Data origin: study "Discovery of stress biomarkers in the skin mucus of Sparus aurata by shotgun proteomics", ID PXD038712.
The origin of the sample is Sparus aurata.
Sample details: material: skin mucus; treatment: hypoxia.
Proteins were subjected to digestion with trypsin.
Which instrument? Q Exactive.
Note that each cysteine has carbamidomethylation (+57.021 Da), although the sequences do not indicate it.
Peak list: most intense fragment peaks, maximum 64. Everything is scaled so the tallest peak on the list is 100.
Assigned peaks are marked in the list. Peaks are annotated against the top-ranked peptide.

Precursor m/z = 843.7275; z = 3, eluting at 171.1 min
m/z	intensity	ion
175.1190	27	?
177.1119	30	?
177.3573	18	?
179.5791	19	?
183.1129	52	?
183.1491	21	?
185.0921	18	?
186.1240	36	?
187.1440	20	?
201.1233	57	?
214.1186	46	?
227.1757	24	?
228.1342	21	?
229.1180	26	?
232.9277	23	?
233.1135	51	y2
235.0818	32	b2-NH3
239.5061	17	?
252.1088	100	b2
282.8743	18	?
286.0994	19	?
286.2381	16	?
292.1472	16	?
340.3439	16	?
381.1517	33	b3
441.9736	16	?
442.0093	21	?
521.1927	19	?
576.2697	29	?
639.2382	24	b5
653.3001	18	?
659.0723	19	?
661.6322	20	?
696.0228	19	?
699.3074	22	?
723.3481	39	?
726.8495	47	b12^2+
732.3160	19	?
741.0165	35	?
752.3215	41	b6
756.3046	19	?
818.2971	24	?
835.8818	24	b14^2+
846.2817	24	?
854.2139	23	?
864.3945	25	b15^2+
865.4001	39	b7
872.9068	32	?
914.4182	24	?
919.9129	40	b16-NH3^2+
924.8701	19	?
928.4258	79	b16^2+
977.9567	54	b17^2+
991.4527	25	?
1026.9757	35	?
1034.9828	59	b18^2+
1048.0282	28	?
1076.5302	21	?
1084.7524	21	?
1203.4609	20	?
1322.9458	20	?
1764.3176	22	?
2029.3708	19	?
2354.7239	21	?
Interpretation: NHEEELLAMRTQMSGQVNVEVD, probability 99%
Elemental formula: C103H169N31O39S2
Mass error: -1.1 ppm
Explained intensity: 35%
Cleavages seen: 12 of 21
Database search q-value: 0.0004
From protein: Keratin, type I cytoskeletal 13-like (LOC115575999, A0A671WEC4)
Organism: Sparus aurata
Measured neutral mass: 2528.161 Da
Cleavage: one end was not made by the enzyme